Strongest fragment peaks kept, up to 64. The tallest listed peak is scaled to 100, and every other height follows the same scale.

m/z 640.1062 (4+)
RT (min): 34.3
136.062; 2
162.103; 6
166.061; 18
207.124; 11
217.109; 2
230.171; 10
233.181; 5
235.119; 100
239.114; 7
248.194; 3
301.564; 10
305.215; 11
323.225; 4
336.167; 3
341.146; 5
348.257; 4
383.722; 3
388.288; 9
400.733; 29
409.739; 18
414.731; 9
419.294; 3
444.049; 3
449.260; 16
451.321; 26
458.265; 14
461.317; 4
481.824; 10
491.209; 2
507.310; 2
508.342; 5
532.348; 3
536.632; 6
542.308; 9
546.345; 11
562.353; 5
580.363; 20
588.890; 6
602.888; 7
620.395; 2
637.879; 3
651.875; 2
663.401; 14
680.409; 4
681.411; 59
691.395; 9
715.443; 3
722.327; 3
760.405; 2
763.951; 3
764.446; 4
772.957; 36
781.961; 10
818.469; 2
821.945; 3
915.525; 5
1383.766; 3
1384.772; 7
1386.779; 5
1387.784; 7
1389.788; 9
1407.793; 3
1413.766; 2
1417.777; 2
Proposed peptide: (+304.21)-RK(+304.21)S(+79.97)ELPQDPHTEK(+304.21) - almost certain, 99%
PTMs: a TMTpro tag on the N-terminus, a TMTpro tag on K2, phosphorylation on S3 and a TMTpro tag on K13
Monoisotopic mass: 2556.3883 Da
Error: +2.9 ppm
Protein match: Serine/threonine-protein phosphatase 2A 56 kDa regulatory subunit gamma isoform (Ppp2r5c, Q60996)
Residues: 495-507
Measured neutral mass: 2556.396 Da
Order taken from the database: K2-L5, P6-D8
Peak annotations:
y1: 451.32
y2: 580.36
y3: 681.41
y4: 818.47
y4(2+): 409.74
y5: 915.53
y5(2+): 458.27
b1: 461.32
b5(2+): 651.88
b8(2+): 821.95
y2-H2O: 562.35
y3-H2O: 663.40
y4-H2O(2+): 400.73
y5-H2O(2+): 449.26
b3-H3PO4(2+): 481.82
b4-H3PO4(2+): 546.35
b5-H3PO4(2+): 602.89
b6-H2O(2+): 691.40
b7-H3PO4(2+): 715.44
b8-H3PO4(2+): 772.96
int(PH-CO): 207.12
int(PH): 235.12
int(HT): 239.11
int(PHT): 336.17
int(PQD): 341.15
whole tag: 305.22

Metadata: Organism(s): Mus musculus. Recorded for this sample: material: brain. The peptides come from proteins digested with trypsin. Which instrument and fragmentation? Q Exactive HF and HCD.